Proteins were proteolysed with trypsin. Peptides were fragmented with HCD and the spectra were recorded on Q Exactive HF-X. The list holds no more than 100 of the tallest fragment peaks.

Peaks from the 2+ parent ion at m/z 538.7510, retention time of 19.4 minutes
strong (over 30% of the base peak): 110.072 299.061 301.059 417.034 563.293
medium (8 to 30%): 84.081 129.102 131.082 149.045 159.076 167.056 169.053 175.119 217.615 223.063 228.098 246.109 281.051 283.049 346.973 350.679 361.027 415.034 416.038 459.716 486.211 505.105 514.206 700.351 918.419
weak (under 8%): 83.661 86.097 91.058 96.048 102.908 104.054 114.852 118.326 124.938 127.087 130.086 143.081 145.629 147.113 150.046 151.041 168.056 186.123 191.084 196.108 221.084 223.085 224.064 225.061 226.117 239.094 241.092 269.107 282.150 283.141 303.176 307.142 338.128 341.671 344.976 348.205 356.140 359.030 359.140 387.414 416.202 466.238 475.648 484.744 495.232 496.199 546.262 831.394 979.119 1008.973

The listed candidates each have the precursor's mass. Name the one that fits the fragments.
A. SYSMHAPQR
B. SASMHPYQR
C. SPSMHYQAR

Answer: B, SASMHPYQR. Matching b and y ions: 3 for A, 15 for B and 2 for C.

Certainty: 99%
Identified fragments: 175.119 = y1; 303.176 = y2; 466.238 = y3; 563.293 = y4; 282.150 = y4^2; 700.351 = y5; 350.679 = y5^2; 831.394 = y6; 416.202 = y6^2; 918.419 = y7; 459.716 = y7^2; 495.232 = y8^2; 159.076 = b2; 246.109 = b3; 514.206 = b5; 546.262 = y4-17; 228.098 = b3-18; 359.140 = b4-18; 496.199 = b5-18; 131.082 = a2; 486.211 = a5; 338.128 = internal SMH-18; 356.140 = internal SMH; 104.054 = imm. M; 110.072 = imm. H